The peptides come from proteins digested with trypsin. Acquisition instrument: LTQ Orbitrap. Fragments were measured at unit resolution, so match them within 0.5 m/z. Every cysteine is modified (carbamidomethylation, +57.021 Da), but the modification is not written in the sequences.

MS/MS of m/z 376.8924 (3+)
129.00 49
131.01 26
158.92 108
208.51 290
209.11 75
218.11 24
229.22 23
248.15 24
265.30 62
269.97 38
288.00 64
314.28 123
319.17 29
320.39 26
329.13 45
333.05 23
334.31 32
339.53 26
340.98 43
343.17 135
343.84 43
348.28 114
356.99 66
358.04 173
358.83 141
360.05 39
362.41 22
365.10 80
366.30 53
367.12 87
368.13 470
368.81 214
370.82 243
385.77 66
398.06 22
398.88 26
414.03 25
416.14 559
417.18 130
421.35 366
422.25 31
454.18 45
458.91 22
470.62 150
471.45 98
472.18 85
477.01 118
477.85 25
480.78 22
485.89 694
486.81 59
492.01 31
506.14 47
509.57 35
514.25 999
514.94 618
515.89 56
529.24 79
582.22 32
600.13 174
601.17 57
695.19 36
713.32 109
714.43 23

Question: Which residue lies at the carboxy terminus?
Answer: The residue is lysine (K).

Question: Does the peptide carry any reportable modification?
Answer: No reportable modification.

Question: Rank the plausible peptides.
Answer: TGEAIKIPATK (prob. 99%)

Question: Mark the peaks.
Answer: 248.15 y2, 319.17 y3, 416.14 y4, 208.51 y4^2, 529.24 y5, 329.13 y6^2, 385.77 y7^2, 421.35 y8^2, 485.89 y9^2, 514.25 y10^2, 343.17 y10^3, 158.92 b2, 288.00 b3, 472.18 b5, 600.13 b6, 713.32 b7, 129.00 y1-18, 269.97 b3-18, 454.18 b5-18, 582.22 b6-18, 348.28 b7-18^2, 131.01 a2, 370.82 precursor-18^3, 417.18 y4 13C, 601.17 b6 13C, 714.43 b7 13C

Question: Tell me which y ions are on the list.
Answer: y2, y3, y4, y5, y6, y7, y8, y9 and y10.

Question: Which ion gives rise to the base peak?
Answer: m/z 514.25: y10^2, the last 10 residues (GEAIKIPATK), charge 2+.

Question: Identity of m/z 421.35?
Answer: The ion observed at m/z 421.35 is y8^2. It represents the last 8 residues (AIKIPATK), charge 2+.

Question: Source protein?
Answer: DNA-binding protein (hupB_1, A0A1C0XDT8, Ralstonia pickettii), residues 66 to 76.